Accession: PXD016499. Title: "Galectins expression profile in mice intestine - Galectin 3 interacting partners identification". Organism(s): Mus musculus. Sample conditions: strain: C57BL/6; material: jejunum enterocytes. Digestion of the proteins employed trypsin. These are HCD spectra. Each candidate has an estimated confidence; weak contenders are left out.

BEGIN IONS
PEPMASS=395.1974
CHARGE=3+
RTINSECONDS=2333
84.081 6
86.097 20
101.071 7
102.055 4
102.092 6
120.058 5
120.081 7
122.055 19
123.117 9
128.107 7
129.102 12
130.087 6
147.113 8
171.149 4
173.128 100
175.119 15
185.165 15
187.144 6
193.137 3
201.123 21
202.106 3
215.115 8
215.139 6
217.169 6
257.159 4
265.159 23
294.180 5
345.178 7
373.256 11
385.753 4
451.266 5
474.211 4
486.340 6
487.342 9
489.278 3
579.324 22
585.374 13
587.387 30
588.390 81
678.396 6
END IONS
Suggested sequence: ARMDSESLFK
Assignment confidence: strong, 90%
PTMs: none; Formula: C50H82N14O17S; Precursor error: +0.1 ppm; Intensity explained: 13%; Backbone bonds with an ion: 3 of 9; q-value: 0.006; From protein: Mannose-1-phosphate guanylyltransferase regulatory subunit alpha (Gmppa, Q922H4); Location: 367-376; Protein's organism: Mus musculus; Measured neutral mass: 1182.570 Da
Annotation:
147.113 → y1 +K
294.180 → y2 +F
474.211 → b4
129.102 → y1-18
130.087 → y1-17
84.081 → imm. K-17
86.097 → imm. L/I
102.055 → imm. E
120.081 → imm. F